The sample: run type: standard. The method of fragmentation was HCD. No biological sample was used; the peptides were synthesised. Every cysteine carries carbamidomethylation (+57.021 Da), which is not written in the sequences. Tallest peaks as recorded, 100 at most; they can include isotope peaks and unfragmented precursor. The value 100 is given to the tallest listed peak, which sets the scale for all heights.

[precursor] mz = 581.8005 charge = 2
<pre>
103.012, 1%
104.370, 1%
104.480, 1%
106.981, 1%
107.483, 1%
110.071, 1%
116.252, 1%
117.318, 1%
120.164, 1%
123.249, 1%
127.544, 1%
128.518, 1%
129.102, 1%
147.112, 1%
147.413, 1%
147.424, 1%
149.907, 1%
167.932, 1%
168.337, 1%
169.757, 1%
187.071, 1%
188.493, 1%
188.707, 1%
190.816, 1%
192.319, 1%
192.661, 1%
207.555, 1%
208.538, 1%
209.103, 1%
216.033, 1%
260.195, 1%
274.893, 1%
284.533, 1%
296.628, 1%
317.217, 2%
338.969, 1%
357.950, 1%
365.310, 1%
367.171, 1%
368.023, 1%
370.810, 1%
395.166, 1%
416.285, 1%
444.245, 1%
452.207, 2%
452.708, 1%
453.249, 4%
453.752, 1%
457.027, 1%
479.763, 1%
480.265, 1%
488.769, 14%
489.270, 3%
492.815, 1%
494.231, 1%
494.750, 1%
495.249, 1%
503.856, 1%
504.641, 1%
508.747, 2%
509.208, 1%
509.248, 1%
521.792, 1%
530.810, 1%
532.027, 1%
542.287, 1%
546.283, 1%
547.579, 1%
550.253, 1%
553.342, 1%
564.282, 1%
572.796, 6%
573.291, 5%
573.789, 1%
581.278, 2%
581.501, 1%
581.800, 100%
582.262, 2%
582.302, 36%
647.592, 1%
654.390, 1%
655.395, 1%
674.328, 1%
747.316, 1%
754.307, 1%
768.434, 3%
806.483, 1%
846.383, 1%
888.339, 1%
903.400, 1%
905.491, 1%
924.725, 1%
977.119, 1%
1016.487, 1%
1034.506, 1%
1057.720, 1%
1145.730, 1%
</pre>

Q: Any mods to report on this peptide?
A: No, there is none to report.

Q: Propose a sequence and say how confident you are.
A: ADAHNTHVGIK
Assignment confidence: 0.99

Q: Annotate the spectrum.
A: 147.112: y1, 260.195: y2, 317.217: y3, 416.285: y4, 553.342: y5, 654.390: y6, 768.434: y7, 905.491: y8, 453.249: y8 2+, 488.769: y9 2+, 546.283: y10 2+, 187.071: b2, 395.166: b4, 509.208: b5, 747.316: b7, 846.383: b8, 903.400: b9, 452.207: b9 2+, 1016.487: b10, 508.747: b10 2+, 129.102: y1-H2O, 444.245: y8-H2O 2+, 479.763: y9-H2O 2+, 296.628: b6-H2O 2+, 367.171: a4, 572.796: prec-H2O 2+, 581.800: prec 2+, 209.103: internal AH, 110.071: imm(H), 452.708: b9 2+ iso1, 453.752: y8 2+ iso1, 480.265: y9-H2O 2+ iso1, 489.270: y9 2+ iso1, 509.248: b10 2+ iso1, 582.302: prec 2+ iso1, 655.395: y6 iso1

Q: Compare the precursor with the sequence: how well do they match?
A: Calculation gives m/z 581.8018, hence an error of -2.3 ppm.